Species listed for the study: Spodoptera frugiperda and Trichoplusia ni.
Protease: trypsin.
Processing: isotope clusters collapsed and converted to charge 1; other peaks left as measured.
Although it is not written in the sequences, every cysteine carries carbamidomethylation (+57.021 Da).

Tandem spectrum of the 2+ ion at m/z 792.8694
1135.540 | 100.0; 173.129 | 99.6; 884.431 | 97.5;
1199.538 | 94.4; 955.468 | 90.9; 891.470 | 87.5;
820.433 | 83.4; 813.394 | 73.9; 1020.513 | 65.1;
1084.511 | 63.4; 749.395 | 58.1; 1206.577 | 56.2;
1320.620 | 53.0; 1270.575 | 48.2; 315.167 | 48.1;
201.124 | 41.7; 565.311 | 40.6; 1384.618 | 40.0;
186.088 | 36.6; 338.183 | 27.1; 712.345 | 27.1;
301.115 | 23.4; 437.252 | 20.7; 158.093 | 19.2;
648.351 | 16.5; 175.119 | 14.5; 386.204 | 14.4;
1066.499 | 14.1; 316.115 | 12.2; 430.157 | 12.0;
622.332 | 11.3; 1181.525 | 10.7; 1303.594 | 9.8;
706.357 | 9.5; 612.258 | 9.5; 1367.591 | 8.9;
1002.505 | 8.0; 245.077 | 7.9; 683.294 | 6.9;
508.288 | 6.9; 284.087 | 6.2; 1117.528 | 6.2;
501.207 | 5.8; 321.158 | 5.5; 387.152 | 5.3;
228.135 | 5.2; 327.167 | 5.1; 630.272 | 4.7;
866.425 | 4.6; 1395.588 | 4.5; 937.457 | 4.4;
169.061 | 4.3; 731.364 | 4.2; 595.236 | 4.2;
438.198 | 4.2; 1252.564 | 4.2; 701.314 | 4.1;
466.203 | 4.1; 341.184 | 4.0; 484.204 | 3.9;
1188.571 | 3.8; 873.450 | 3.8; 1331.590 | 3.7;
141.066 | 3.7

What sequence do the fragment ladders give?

Given a precursor m/z of 792.8694 and a charge of 2+, the neutral mass equals 1583.724 Da.

y series read C-terminus first; origin at water plus a proton (19.018):
y1 175.119: +156.101 = R
y2 338.183: +163.064 = Y
y3 437.252: +99.069 = V
y4 508.288: +71.036 = A
y5 565.311: +57.023 = G
y6 712.345: +147.034 = M(+15.99)
y7 813.394: +101.049 = T
y8 884.431: +71.037 = A
y9 955.468: +71.037 = A
y10 1084.511: +129.043 = E
y11 1199.538: +115.027 = D
y12 1270.575: +71.037 = A
y13 1384.618: +114.043 = N
Whole peptide (MH+) minus the last y ion: 200.11 = a gap that could be L/I + S, or T + V

b series (read from the N-terminus; start 1.007, a proton):
b2 201.124: +200.117 = a gap that could be L/I + S, or T + V
b3 315.167: +114.043 = N
b4 386.204: +71.037 = A
b6 630.272: +244.068 = a gap that could be D + E
b7 701.314: +71.042 = A

These singly charged ions give only part of the sequence: {200.117}NADEAATM(+15.99)GAVYR.

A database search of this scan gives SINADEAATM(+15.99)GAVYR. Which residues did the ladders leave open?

200.117 = SI (calculated 200.116)
Whole peptide: calculated 1583.725 Da, measured 1583.724.

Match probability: 99%
Annotated peaks: y11-CH4SO (1135.540); a2 (173.129); y8 (884.431); y11 (1199.538); y9 (955.468); y9-CH4SO (891.470); y8-CH4SO (820.433); y7 (813.394); y10-CH4SO (1020.513); y10 (1084.511); y7-CH4SO (749.395); y12-CH4SO (1206.577); y13-CH4SO (1320.620); y12 (1270.575); b3 (315.167); b2 (201.124); y5 (565.311); y13 (1384.618); internal-NA (186.088); y2 (338.183); y6 (712.345); internal-NAD (301.115); y3 (437.252); y1-NH3 (158.093); y6-CH4SO (648.351); y1 (175.119); b4 (386.204); y10-H2O (1066.499); internal-ADE (316.115); internal-NADE (430.157); y11-H2O (1181.525); b6-H2O (612.258); y13-NH3 (1367.591); internal-DE (245.077); b7-H2O (683.294); y4 (508.288); y2-NH3 (321.158); internal-ADEA (387.152); internal-IN (228.135); b6 (630.272); y8-H2O (866.425); y9-H2O (937.457); y12-H2O (1252.564); b7 (701.314); b5-NH3 (484.204)